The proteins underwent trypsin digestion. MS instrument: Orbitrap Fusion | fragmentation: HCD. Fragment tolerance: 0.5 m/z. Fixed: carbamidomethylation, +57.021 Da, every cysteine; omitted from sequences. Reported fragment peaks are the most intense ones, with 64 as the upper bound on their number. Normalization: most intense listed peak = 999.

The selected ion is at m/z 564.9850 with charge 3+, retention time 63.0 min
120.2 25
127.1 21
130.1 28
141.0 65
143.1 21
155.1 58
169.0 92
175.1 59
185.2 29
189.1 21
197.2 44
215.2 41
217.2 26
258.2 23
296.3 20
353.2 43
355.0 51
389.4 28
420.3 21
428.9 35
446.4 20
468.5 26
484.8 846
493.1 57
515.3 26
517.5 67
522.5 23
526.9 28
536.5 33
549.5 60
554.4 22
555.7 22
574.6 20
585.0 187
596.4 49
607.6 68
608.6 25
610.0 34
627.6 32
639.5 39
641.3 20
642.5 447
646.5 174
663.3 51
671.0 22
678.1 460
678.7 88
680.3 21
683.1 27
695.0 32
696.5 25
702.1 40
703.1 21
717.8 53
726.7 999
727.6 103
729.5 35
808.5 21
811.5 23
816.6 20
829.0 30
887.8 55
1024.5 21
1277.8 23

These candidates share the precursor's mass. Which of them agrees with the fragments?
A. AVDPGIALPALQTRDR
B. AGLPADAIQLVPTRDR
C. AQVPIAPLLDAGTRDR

Best fit: B

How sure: 0.99
Fragment matches:
y(13)++ 726.7
y(13)+++ 484.8
y(12)++ 678.1
y(11)++ 642.5
y(10)++ 585.0
y(9)++ 549.5
y(1)+ 175.1
y(8)++ 493.1
b(7)+ 596.4
y(15)++ 811.5